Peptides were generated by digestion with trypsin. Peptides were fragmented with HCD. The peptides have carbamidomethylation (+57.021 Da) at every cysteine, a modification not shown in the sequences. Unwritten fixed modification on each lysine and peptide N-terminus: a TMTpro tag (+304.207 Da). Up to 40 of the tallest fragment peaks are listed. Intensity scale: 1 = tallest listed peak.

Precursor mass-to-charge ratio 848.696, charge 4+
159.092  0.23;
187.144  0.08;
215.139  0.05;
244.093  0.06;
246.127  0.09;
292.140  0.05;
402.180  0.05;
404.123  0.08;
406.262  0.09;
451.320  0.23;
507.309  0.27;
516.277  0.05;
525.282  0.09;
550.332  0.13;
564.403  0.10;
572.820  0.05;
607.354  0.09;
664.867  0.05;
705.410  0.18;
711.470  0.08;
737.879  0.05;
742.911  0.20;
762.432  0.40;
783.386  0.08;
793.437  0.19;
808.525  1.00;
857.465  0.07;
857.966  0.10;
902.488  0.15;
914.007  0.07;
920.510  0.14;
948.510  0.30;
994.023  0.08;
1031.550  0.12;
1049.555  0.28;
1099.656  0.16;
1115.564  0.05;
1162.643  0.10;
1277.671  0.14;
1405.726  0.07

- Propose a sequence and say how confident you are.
  TTPTGWTLDQCIQTGVDNPGHPFIK
Est. probability: 99%

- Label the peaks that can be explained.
  451.320 (y1); 564.403 (y2); 711.470 (y3); 808.525 (y4); 1099.656 (y7); 550.332 (y7^2+); 607.354 (y8^2+); 664.867 (y9^2+); 742.911 (y11^2+); 793.437 (y12^2+); 857.465 (y13^2+); 914.007 (y14^2+); 994.023 (y15^2+); 1115.564 (y17^2+); 406.262 (b1); 507.309 (b2); 705.410 (b4); 762.432 (b5); 948.510 (b6); 1049.555 (b7); 1162.643 (b8); 1277.671 (b9); 1405.726 (b10); 1031.550 (b7-H2O); 920.510 (a6); 187.144 (TL-CO internal); 215.139 (TL internal); 244.093 (DQ internal); 292.140 (PGH internal); 402.180 (QCI internal); 404.123 (DQC internal); 159.092 (immonium W); 857.966 (y13^2+ iso1)

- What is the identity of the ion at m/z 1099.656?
  The peak at m/z 1099.656 is y7: the last 7 residues (PGHPFIK), charge 1+.